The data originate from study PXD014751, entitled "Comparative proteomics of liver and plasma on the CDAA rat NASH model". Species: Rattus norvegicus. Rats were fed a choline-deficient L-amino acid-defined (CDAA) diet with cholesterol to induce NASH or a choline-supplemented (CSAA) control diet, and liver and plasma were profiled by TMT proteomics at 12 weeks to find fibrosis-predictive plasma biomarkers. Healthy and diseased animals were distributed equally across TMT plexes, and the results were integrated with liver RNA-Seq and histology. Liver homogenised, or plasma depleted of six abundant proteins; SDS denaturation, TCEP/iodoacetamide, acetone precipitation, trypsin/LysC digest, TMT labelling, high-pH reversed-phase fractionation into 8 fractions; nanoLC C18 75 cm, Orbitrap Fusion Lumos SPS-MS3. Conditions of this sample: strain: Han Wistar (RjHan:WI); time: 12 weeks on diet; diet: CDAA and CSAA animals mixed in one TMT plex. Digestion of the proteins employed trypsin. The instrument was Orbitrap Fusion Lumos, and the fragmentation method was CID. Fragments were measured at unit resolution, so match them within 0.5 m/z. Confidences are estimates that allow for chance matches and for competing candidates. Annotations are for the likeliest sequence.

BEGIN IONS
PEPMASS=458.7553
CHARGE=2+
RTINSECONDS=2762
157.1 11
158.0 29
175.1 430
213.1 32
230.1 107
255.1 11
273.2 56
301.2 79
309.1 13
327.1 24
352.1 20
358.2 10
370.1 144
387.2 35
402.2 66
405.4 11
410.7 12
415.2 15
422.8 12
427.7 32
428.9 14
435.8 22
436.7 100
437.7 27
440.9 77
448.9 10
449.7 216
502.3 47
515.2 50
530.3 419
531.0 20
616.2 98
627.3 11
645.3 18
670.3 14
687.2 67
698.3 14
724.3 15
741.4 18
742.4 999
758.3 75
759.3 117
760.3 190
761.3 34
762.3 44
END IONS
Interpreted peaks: 175.1 is y1 +R; 387.2 is y3 +PD; 515.2 is y5 +GA; 616.2 is y6 +T; 301.2 is b1 +(tmt)-A; 402.2 is b2 +T; 530.3 is b4 +GA; 627.3 is b5 +P; 742.4 is b6 +D; 158.0 is y1-NH3; 370.1 is y3-NH3; 502.3 is a4; 449.7 is precursor-H2O^2
Candidate peptides:
- (tmt)-ATGAPDR (prob. 0.95)
Chemical formula: C35[13C]4H66N11[15N]O13 | Monoisotopic mass: 915.4977 Da | Error: -1.8 ppm | Cleavages seen: 5 of 6